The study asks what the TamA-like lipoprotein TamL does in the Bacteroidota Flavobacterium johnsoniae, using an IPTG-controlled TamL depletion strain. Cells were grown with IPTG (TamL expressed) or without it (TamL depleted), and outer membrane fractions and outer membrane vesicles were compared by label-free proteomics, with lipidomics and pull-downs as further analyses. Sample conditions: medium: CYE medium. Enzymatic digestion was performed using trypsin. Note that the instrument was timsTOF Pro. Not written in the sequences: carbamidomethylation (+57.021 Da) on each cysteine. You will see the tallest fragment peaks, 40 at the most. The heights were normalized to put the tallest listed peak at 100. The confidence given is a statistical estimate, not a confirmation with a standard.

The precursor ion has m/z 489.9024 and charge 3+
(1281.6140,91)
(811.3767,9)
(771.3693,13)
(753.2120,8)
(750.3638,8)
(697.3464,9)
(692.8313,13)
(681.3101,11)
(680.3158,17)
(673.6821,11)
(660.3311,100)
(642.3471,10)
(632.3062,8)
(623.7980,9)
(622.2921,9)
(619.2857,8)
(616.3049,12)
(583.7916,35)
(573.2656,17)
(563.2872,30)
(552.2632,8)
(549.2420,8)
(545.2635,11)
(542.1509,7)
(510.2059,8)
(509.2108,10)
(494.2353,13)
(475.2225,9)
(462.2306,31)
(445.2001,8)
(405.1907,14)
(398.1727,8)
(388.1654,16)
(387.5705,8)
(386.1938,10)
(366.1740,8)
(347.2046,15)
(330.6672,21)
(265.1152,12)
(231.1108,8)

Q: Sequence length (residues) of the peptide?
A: The peptide is 13 residues long.

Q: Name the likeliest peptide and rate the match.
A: WLHN(deam)GAQPTDTAR
Chance of being right: 0.95

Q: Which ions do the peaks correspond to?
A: y6++ at 330.6672, y3 at 347.2046, y4-NH3 at 445.2001, y4 at 462.2306, y5-H2O at 545.2635, b4 at 552.2632, y5 at 563.2872, y12-H2O++ at 632.3062, y6 at 660.3311, b6 at 680.3158, y7-NH3 at 771.3693, y12 at 1281.6140

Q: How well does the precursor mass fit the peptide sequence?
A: The mass error is -3.3 ppm, as the calculated m/z is 489.9040.

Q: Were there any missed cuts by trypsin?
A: Count: 0.

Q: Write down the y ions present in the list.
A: y3, y4, y5, y6 and y12.

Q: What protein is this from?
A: Small ribosomal subunit protein bS16 (rpsP, A5FKD9), residues 59 to 71.